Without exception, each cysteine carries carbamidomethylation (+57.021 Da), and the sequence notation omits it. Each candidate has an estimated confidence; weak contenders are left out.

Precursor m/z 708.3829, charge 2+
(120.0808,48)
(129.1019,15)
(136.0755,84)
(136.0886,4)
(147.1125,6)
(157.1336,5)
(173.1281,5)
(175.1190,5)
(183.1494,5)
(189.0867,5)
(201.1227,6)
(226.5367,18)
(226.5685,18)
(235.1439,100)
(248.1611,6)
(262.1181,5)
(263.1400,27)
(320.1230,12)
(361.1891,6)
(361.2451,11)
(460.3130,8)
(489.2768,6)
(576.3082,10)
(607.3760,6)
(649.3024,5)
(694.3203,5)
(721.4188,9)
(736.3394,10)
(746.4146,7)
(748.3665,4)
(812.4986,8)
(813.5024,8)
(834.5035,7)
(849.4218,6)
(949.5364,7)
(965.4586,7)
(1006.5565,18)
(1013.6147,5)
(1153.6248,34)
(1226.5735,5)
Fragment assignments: y1 = 147.1125; y2 = 248.1611; y3 = 361.2451; y4 = 460.3130; y5 = 607.3760; y6 = 721.4188; y7 = 834.5035; y8 = 949.5364; y9 = 1006.5565; y10 = 1153.6248; b2 = 263.1400; y1-H2O = 129.1019; a2 = 235.1439; int NF = 262.1181; int FGD = 320.1230; int NFV = 361.1891; imm(F) = 120.0808; imm(Y) = 136.0755
Proposed peptide: YVFGDINFVLTK 0.99
Mods: none
Formula: C69H102N14O18
Calculated mass: 1414.7497 Da
Precursor error: +1.1 ppm
Backbone bonds with an ion: 10 of 11
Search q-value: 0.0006
Source protein: DNA integrity scanning protein DisA (CBS1_01135, A0ABX5QQ44)
Order not fixed by the main ion series: Y1-V2

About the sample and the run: The sample comes from Fervidobacterium changbaicum. Sample details: strain: CBS-1; genome: CP026721. The peptides come from proteins digested with trypsin. Acquisition was done on Orbitrap Exploris 480.